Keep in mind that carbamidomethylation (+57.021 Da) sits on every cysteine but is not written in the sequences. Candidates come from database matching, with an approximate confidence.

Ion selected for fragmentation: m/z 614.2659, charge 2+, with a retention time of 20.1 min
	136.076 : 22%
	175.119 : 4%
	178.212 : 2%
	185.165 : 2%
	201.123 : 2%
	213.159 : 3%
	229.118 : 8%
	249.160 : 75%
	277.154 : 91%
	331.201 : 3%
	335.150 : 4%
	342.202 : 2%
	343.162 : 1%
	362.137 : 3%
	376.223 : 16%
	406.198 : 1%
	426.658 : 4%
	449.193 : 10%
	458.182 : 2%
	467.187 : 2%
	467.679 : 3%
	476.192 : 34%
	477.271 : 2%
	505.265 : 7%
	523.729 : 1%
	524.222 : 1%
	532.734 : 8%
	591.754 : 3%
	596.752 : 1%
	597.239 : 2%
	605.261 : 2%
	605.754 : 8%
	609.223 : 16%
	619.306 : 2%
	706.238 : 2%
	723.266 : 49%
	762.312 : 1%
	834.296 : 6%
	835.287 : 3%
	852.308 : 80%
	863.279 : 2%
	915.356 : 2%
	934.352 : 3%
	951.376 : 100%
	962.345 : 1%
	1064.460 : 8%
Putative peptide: YLVENCNCR (99%)
Modified residues: only the fixed ones
Error: +0.0 ppm
Backbone bonds with an ion: 8 of 8
Observed mass: 1226.517 Da
Residues the ladder does not order: none
Fragment ions: 136.076 Imm-Y | 175.119 y1 | 185.165 int(LV-CO) | 201.123 int(VE-CO) | 213.159 int(LV) | 229.118 int(VE) | 249.160 a2 | 277.154 b2 | 335.150 y2 | 342.202 int(LVE) | 343.162 int(VEN) | 362.137 y5^2 | 376.223 b3 | 426.658 y6^2 | 449.193 y3 | 467.187 y7-H2O^2 | 467.679 y7-NH3^2 | 476.192 y7^2 | 477.271 a4 | 505.265 b4 | 523.729 y8-H2O^2 | 524.222 y8-NH3^2 | 532.734 y8^2 | 605.261 precursor-H2O^2 | 605.754 precursor-NH3^2 | 609.223 y4 | 619.306 b5 | 706.238 y5-NH3 | 723.266 y5 | 762.312 b6-NH3 | 834.296 y6-H2O | 835.287 y6-NH3 | 852.308 y6 | 934.352 y7-NH3 | 951.376 y7 | 1064.460 y8

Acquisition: Peptides were fragmented with HCD. The sample consists of synthetic peptides.